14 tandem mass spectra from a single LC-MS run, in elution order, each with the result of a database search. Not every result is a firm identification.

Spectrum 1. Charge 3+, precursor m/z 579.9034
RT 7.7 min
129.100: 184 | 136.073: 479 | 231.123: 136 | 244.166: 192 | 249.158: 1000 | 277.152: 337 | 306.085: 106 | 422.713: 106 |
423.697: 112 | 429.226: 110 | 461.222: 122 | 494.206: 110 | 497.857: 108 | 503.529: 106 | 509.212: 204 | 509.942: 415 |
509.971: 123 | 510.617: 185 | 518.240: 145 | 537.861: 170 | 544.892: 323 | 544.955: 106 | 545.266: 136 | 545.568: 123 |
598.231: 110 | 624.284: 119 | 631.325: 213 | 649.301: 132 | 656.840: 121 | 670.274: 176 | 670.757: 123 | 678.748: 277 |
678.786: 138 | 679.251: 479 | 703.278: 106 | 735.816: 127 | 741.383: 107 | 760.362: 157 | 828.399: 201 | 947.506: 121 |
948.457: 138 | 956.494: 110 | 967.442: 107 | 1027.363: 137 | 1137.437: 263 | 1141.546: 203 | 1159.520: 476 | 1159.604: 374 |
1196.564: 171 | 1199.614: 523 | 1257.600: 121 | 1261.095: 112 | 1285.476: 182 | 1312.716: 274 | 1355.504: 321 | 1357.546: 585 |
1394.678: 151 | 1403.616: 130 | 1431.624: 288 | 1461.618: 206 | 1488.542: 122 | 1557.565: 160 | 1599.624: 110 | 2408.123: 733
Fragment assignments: nothing assigned
Peptide matches: no reliable match

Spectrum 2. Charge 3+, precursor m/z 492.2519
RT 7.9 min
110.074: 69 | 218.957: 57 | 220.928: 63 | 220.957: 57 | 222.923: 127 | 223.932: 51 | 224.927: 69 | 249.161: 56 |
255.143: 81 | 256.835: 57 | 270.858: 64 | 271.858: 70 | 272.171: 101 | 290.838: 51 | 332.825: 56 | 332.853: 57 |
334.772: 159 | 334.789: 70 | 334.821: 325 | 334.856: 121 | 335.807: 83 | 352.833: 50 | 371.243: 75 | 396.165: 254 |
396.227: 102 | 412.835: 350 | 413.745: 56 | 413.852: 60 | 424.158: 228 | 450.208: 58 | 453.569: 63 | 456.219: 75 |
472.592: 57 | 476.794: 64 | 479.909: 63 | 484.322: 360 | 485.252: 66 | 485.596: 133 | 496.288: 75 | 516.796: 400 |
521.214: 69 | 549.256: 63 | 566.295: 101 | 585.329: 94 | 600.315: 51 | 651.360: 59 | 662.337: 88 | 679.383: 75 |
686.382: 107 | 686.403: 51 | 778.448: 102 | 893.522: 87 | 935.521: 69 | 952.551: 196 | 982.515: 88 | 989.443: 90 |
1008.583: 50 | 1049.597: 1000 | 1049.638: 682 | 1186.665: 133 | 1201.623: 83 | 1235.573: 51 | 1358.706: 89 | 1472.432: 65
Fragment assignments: nothing assigned
Peptide matches: no peptide assigned

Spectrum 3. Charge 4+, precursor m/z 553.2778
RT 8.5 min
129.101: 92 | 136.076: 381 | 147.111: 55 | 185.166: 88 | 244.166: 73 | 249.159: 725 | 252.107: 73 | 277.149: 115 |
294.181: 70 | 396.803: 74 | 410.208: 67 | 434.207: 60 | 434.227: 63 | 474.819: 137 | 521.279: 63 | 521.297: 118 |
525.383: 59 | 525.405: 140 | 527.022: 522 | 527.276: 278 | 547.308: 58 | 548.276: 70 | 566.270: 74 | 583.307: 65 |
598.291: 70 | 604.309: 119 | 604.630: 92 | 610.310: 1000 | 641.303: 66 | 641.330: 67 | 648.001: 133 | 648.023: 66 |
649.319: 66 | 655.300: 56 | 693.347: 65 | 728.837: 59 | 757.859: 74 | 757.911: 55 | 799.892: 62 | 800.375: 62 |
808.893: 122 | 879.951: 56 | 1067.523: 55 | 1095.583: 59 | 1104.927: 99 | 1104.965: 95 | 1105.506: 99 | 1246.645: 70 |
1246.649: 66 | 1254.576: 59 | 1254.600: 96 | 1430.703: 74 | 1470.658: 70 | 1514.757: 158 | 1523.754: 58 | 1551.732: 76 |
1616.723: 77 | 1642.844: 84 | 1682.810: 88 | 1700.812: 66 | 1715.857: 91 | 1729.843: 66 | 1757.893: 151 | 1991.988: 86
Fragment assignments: nothing assigned
Peptide matches: no reliable match

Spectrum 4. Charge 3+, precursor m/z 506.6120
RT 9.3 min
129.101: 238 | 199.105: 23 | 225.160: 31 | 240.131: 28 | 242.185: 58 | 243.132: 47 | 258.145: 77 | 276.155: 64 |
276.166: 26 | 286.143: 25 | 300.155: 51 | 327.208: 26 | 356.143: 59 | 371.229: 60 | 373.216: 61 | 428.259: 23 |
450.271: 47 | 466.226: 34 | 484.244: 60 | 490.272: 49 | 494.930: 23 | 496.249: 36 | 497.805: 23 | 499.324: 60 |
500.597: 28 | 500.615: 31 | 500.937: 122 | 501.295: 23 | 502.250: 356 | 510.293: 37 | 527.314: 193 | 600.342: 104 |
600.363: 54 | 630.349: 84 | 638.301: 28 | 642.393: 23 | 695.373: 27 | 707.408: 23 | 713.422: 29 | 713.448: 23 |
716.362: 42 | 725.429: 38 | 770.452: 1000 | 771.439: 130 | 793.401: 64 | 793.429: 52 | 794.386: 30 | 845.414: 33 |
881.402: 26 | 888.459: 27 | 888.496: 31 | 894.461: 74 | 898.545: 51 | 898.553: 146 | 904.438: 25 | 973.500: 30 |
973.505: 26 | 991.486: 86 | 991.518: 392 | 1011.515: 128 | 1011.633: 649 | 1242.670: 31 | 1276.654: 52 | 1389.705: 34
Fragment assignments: nothing assigned
Peptide matches: no reliable match

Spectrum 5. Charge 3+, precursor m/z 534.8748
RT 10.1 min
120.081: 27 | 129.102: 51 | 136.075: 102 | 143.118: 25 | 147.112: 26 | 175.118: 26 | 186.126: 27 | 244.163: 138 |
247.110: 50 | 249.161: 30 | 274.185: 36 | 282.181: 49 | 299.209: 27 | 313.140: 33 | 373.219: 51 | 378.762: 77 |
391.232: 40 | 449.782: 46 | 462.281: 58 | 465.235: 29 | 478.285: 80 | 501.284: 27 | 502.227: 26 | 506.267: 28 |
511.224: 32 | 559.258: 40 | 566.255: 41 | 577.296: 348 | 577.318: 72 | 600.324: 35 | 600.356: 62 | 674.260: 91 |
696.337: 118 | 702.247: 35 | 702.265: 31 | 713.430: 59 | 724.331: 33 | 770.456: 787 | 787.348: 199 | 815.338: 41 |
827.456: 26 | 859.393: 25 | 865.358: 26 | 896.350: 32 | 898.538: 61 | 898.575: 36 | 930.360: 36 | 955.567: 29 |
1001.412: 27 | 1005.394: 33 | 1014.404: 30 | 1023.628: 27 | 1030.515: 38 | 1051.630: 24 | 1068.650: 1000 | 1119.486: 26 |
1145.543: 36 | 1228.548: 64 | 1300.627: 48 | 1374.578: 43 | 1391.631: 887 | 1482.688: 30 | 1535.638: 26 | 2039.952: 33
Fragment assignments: nothing assigned
Peptide matches: no confident match

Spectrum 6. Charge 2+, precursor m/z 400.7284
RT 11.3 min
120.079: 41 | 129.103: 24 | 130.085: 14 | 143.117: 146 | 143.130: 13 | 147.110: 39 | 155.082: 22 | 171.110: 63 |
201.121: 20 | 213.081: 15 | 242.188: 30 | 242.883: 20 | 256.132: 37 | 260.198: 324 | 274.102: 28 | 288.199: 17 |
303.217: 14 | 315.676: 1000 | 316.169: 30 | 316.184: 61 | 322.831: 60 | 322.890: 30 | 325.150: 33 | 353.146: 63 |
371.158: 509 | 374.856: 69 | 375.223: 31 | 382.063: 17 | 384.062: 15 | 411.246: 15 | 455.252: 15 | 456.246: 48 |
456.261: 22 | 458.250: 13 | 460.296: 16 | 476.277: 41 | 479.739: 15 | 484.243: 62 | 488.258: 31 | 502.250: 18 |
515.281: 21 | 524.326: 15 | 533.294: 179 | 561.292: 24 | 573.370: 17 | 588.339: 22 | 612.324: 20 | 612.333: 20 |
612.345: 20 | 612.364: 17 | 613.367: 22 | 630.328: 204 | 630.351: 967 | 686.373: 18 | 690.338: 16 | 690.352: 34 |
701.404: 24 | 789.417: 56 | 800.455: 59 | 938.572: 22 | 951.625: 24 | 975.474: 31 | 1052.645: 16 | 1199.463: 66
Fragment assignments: y1-H2O+ = 129.103; y1-NH3+ = 130.085; a2+ = 143.117; y1+ = 147.110; int. PG = 155.082; b2+ = 171.110; y2-H2O+ = 242.188; int. PGT = 256.132; y2+ = 260.198; int. GTD = 274.102; y6++ = 315.676; int. PGTD = 371.158; y3+ = 375.223; y4+ = 476.277; int. PGTDI = 484.243; y5-H2O+ = 515.281; y5+ = 533.294; y6-H2O+ = 612.333; y6+ = 630.351; p+ = 800.455
Peptide matches: {"GIPGTDIK": "probable"}

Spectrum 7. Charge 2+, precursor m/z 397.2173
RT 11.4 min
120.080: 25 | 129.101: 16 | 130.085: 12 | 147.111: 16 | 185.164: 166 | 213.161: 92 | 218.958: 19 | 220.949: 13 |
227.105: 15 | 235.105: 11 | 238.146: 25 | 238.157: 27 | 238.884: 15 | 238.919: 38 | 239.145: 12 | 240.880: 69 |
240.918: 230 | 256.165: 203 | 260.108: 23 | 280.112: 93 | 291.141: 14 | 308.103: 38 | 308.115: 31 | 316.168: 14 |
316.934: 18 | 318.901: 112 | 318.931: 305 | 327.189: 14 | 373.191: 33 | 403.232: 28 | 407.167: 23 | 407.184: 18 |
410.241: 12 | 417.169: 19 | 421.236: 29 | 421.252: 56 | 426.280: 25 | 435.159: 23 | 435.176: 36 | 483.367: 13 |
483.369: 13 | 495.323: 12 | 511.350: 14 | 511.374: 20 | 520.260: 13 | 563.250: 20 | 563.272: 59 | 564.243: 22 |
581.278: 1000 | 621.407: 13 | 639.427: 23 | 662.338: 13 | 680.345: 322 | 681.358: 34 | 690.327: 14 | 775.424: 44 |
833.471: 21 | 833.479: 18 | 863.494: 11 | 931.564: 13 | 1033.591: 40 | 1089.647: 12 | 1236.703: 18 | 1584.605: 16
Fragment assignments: nothing assigned
Peptide matches: no confident match

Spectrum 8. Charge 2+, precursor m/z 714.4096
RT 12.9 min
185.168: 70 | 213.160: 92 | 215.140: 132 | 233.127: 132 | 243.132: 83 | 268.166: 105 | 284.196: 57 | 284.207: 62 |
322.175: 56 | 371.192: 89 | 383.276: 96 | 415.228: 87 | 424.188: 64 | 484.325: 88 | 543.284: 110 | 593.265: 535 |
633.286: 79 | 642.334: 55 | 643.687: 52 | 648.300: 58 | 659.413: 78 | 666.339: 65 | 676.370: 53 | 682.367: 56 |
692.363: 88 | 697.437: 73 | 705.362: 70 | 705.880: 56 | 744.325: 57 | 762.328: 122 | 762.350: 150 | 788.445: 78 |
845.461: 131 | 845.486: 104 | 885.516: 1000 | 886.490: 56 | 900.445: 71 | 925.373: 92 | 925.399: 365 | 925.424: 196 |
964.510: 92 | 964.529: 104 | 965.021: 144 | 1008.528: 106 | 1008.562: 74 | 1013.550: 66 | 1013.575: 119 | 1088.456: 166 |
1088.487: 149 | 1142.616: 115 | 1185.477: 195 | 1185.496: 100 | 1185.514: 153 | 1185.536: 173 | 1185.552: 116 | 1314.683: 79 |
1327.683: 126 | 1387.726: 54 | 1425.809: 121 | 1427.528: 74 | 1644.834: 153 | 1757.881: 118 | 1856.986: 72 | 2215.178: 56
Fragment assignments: b3-H2O+ = 268.166; b5+ = 543.284; p-NH3++ = 705.880; y8+ = 885.516; y9+ = 1013.575; y10+ = 1142.616
Peptide matches: {"ATLEQPLATQTVR": "possible"}

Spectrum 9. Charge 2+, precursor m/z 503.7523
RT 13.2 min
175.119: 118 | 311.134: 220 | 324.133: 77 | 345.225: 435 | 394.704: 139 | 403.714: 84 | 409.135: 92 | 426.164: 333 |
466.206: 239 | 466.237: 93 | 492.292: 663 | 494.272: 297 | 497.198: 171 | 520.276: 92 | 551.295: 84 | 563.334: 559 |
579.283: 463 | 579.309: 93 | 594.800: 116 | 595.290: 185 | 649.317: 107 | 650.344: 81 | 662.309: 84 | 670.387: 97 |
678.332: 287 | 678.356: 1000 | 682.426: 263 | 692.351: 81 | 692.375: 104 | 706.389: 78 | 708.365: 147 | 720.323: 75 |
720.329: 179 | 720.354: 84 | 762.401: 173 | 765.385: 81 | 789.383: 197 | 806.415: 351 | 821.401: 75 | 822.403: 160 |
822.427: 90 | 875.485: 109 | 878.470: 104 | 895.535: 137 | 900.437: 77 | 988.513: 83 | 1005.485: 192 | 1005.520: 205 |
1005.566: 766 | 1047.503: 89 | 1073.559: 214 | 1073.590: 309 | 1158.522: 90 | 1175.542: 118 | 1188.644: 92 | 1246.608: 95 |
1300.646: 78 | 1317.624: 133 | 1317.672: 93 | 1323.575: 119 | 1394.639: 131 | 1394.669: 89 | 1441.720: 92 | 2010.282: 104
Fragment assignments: y1+ = 175.119; b3-H2O+ = 311.134; y3+ = 345.225; y7-H2O++ = 394.704; y7++ = 403.714; b4-H2O+ = 426.164; y4+ = 492.292; b5-H2O+ = 497.198; y5+ = 563.334; y6+ = 678.356; y7-NH3+ = 789.383; y7+ = 806.415
Peptide matches: {"EAQDAFGLR": "confident"}

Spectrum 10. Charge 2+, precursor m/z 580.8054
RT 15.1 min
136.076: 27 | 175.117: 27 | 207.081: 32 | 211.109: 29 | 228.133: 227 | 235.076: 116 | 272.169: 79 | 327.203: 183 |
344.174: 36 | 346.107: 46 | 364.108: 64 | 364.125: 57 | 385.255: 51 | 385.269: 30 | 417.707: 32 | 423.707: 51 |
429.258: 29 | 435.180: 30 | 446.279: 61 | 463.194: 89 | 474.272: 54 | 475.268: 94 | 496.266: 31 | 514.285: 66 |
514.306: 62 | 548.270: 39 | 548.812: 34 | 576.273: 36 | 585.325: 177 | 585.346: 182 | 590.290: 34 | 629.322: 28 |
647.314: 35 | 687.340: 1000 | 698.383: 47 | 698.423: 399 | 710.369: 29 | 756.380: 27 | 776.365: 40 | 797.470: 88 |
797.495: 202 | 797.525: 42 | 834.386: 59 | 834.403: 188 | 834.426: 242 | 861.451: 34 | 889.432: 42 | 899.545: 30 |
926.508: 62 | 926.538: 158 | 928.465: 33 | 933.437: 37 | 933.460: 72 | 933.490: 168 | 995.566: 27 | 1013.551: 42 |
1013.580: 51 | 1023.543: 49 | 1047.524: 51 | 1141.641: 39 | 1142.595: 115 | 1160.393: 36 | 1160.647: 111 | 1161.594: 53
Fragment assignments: y1+ = 175.117; b2-NH3+ = 211.109; b2+ = 228.133; b3+ = 327.203; y7++ = 344.174; y8++ = 417.707; a4+ = 446.279; b4+ = 474.272; y5+ = 475.268; y6+ = 590.290; y7+ = 687.340; y8+ = 834.403; y9+ = 933.490; y10+ = 1047.524
Peptide matches: {"LNVFPDGGVSR": "probable"}

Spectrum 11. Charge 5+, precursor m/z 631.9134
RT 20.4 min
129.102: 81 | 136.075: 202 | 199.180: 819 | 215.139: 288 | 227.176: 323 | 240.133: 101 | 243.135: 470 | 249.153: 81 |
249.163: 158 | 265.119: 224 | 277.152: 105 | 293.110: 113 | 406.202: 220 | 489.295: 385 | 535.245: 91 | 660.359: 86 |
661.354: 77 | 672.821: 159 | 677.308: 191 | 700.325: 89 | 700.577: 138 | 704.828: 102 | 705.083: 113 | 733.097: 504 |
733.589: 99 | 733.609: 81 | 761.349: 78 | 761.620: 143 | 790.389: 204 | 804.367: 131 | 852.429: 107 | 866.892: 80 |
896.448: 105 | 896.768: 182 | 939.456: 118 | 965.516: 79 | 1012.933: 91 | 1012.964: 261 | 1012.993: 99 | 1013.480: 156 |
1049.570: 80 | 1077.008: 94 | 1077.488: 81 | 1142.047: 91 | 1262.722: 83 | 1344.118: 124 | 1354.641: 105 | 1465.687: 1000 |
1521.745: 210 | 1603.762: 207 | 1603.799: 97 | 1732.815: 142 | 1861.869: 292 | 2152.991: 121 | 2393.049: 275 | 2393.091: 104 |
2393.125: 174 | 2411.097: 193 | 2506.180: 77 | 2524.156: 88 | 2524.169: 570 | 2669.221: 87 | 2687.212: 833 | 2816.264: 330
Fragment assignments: nothing assigned
Peptide matches: no peptide assigned

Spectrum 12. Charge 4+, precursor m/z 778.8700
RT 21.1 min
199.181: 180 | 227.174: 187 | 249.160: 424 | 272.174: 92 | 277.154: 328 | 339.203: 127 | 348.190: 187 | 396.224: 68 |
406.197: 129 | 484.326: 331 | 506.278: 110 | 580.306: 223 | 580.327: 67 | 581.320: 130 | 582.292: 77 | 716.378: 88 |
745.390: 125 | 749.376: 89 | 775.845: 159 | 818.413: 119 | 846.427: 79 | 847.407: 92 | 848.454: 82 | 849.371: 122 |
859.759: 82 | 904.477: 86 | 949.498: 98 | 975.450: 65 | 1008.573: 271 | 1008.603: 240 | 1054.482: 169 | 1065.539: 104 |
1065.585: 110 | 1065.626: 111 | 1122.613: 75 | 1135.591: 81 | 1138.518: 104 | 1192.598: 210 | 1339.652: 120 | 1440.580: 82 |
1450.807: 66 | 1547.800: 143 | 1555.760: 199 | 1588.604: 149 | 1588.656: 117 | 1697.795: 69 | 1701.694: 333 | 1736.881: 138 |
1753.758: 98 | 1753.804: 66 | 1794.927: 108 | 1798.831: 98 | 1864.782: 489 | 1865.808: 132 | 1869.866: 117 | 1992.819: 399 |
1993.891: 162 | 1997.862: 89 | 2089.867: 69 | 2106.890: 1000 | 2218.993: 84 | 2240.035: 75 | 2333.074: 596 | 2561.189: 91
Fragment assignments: nothing assigned
Peptide matches: unidentified

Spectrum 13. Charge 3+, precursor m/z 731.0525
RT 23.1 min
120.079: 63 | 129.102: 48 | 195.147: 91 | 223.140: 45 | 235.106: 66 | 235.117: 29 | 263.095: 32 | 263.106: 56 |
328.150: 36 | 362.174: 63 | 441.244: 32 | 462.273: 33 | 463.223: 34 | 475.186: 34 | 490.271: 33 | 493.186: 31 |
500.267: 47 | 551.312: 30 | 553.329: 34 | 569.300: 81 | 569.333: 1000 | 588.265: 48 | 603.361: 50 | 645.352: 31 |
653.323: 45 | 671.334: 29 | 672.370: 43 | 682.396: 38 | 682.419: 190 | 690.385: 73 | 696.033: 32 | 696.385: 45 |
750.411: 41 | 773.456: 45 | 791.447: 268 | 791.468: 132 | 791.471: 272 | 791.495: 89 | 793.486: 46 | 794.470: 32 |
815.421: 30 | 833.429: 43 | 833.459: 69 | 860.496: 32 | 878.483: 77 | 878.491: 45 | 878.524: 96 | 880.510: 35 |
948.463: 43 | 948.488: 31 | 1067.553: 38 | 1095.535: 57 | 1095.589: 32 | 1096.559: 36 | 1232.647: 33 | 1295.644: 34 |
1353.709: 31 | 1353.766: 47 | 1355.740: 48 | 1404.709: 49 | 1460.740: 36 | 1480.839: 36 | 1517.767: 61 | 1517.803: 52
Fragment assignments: nothing assigned
Peptide matches: unidentified

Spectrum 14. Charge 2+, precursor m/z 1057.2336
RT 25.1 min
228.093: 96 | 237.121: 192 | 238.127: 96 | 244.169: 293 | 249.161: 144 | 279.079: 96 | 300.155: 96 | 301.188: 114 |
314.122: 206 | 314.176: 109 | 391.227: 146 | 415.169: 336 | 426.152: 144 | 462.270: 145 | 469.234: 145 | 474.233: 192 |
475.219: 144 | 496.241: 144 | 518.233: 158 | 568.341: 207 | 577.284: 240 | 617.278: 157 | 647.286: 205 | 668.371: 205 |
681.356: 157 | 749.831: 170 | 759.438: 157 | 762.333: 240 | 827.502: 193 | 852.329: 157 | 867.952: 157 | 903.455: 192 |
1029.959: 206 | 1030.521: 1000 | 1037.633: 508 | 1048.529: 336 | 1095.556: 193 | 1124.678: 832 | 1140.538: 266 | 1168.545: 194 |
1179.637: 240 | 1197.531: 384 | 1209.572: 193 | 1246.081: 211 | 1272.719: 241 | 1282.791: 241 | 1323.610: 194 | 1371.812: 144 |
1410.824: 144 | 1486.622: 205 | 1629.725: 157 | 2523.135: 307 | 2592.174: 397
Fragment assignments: nothing assigned
Peptide matches: unknown

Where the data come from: Peptides were generated by digestion with trypsin. The instrument used was Q Exactive HF.